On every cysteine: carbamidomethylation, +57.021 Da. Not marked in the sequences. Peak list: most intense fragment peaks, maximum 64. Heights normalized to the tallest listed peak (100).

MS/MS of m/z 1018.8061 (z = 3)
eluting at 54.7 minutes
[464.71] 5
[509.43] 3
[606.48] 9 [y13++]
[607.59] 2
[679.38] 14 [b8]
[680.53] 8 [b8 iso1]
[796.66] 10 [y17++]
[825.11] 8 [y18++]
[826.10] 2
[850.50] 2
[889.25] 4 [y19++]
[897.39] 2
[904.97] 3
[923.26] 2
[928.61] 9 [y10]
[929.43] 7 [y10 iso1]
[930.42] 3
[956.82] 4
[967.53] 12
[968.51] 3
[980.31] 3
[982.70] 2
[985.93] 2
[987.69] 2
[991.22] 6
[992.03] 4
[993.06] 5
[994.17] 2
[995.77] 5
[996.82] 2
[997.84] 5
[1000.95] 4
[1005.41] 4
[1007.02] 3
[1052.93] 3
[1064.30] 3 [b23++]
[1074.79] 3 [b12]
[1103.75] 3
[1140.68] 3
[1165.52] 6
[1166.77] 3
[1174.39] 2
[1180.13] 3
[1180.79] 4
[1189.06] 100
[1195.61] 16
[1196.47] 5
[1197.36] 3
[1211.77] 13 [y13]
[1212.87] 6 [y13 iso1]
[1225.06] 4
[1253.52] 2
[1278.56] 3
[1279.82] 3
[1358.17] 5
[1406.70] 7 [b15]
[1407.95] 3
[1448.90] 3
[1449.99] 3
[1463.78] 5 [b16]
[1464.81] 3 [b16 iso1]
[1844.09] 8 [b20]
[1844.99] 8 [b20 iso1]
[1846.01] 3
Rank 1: GLPGP[Oxidation]P[Oxidation]GAP[Oxidation]GPQGFQGPPGEPGEPGGSGPMGP[Oxidation]R
Certainty: 0.15
Competing matches: GLP[Oxidation]GPP[Oxidation]GAPGP[Oxidation]QGFQGPPGEPGEPGGSGPMGP[Oxidation]R, 0.05
Too few site-determining ions to place the modification firmly.
Measured neutral mass: 3053.396 Da

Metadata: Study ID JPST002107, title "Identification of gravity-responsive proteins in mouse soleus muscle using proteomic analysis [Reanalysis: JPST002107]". Material from Mus musculus was analysed. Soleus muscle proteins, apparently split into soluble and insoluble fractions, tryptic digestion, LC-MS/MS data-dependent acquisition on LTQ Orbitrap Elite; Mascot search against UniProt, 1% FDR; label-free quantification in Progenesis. Sample details: strain: C57BL/6J; material: soleus muscle; treatment: hindlimb unloading. Digest: trypsin. Instrument of acquisition: LTQ Orbitrap Elite. Fragment m/z values are accurate only to about 0.5.